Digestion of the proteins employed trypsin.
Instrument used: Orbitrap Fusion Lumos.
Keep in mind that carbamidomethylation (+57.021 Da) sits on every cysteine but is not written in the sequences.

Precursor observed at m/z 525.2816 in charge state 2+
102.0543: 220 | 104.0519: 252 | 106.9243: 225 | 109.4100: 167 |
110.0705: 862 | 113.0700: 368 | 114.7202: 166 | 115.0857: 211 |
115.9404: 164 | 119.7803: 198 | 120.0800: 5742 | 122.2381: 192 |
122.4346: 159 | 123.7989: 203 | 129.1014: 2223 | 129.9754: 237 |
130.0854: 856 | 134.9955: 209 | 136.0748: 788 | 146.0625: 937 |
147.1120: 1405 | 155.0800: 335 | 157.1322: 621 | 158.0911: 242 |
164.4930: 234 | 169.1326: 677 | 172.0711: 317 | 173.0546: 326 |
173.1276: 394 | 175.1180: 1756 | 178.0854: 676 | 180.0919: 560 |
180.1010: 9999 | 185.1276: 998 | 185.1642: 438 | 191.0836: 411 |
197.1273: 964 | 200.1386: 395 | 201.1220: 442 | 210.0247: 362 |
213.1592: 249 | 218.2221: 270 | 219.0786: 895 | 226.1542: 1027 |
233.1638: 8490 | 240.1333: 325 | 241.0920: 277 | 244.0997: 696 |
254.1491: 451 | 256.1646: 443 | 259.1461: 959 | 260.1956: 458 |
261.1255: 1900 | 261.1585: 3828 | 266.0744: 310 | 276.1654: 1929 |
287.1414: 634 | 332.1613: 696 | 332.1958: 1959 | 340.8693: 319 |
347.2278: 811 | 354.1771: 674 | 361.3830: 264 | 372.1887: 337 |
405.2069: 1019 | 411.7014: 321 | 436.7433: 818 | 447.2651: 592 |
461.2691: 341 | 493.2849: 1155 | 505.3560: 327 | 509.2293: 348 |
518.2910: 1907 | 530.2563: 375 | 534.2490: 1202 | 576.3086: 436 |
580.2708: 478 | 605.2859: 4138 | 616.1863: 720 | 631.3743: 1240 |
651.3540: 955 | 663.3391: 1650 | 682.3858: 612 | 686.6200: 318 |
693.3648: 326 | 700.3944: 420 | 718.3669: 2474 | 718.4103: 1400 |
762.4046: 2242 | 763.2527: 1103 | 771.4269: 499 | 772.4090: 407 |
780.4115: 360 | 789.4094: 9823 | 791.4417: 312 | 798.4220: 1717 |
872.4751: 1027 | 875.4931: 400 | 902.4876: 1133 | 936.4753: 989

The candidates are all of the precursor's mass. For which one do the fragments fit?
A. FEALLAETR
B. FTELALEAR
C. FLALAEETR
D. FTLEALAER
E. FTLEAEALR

Pick C, FLALAEETR.

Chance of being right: 99%
Identified fragments: 175.1180 y1; 276.1654 y2; 405.2069 y3; 534.2490 y4; 605.2859 y5; 718.3669 y6; 789.4094 y7; 902.4876 y8; 261.1585 b2; 332.1958 b3; 158.0911 y1-NH3; 233.1638 a2; 157.1322 int LA-CO; 185.1276 int LA; 256.1646 int ALA; 102.0543 imm(E); 120.0800 imm(F)